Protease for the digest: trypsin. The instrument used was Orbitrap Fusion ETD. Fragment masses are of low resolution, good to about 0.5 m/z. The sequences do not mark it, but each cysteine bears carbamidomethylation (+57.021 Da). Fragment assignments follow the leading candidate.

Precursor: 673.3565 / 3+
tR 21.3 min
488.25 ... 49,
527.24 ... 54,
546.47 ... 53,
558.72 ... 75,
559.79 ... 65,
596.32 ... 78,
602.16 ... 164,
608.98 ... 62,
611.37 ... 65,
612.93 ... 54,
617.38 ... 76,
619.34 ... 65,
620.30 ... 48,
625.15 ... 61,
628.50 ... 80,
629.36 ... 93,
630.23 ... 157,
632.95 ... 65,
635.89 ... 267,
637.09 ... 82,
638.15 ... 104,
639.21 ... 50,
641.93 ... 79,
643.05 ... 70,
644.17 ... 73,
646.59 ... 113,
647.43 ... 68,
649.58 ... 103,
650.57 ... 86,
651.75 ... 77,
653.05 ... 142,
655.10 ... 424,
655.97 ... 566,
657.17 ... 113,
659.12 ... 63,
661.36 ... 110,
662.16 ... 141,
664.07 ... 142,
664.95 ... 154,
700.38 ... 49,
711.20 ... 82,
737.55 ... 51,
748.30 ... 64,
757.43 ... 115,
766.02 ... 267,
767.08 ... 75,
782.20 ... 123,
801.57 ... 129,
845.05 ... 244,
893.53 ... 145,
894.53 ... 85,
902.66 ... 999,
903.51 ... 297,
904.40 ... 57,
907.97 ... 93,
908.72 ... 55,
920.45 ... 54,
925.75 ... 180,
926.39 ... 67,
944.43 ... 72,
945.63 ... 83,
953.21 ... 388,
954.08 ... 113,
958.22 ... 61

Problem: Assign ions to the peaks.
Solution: y6 at 619.34 | y7 at 748.30 | y13^2 at 737.55 | y14^2 at 766.02 | y15^2 at 801.57 | y16^2 at 845.05 | y17^2 at 902.66 | y18^2 at 953.21 | b5 at 488.25 | b13^2 at 700.38 | b17^2 at 907.97 | b12^2 or y18^3 at 635.89

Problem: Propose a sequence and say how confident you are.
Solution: ITDSAGHILYAKEDATKGK
Estimated confidence: near certain, 99%
Other contenders: none close

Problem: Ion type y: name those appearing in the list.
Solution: y6, y7, y13, y14, y15, y16, y17 and y18.

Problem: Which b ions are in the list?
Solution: b5, b13 and b17.

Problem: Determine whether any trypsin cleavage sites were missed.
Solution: Cleavage did not occur after K12 and K17; the total is 2.

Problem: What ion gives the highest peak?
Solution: The ion y17^2 gives the peak at m/z 902.66; it corresponds to the last 17 residues (DSAGHILYAKEDATKGK), charge 2+.